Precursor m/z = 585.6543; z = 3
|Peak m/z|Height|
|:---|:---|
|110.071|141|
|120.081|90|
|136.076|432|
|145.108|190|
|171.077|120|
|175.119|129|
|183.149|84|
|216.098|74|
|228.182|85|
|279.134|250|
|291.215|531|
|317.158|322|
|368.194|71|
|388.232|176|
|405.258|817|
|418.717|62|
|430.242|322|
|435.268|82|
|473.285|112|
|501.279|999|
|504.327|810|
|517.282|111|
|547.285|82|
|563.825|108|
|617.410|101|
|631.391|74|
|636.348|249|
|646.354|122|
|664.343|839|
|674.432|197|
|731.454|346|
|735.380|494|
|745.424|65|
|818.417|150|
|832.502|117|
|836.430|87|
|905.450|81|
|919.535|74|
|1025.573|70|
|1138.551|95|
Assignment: [+144.1021]-GN[+0.9840]LAYATSTGGIVNK[+144.1021]
Match probability: 98%
Competing matches: -
Mods: an iTRAQ 4-plex tag on the N-terminus, deamidation on N2 and an iTRAQ 4-plex tag on K15
Theoretical neutral mass: 1753.9454 Da
Mass error: -2.5 ppm
Share of listed intensity explained: 81%
Cleavages seen: 13 of 14
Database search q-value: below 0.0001
Protein's organism: Mus musculus
Assignments:
ion	m/z
Imm-Y	136.076
tag ion	145.108
int. TGG	216.098
y1	291.215
b2	317.158
y2-NH3	388.232
y2	405.258
b3	430.242
a4	473.285
b4	501.279
y3	504.327
y4	617.410
a5	636.348
b5	664.343
y5	674.432
y6	731.454
b6	735.380
b7-H2O	818.417
y7	832.502
b7	836.430
b8-H2O	905.450
y8	919.535
b11	1138.551

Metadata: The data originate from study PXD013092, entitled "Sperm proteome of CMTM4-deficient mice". Sample organism: Mus musculus. Conditions of this sample: material: sperm; itraq mix: Cmtm4 knockout and wild type. Cleavage enzyme: trypsin. These spectra were measured on Q Exactive.